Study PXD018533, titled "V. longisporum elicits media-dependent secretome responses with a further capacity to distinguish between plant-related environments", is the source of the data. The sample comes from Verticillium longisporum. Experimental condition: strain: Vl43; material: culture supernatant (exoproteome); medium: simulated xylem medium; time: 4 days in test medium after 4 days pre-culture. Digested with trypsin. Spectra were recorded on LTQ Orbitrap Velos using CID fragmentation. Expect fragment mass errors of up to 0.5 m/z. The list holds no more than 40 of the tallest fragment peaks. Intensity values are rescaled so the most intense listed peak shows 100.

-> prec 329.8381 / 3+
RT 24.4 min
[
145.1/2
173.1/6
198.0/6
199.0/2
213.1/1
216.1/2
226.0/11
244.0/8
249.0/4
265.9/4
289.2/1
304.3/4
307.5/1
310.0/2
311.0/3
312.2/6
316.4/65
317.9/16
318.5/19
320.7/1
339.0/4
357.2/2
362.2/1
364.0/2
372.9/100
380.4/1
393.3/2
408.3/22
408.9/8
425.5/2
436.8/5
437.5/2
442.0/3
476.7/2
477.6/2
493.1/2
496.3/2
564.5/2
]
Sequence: DGALTHAFR
Match probability: 99%
Modifications: none | Elemental formula: C43H66N14O13 | Monoisotopic mass: 986.4934 Da | Mass error: -0.9 ppm | Backbone bonds with an ion: 5 of 8 | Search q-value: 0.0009 | Order not fixed by the main ion series: H6-R9
Labelled peaks: {"b2": 173.1, "b3-18": 226.0, "b3": 244.0, "y4(2+)": 265.9, "y5(2+)": 316.4, "b4": 357.2, "y6(2+)": 372.9, "y7(2+)": 408.3, "y8(2+)": 436.8}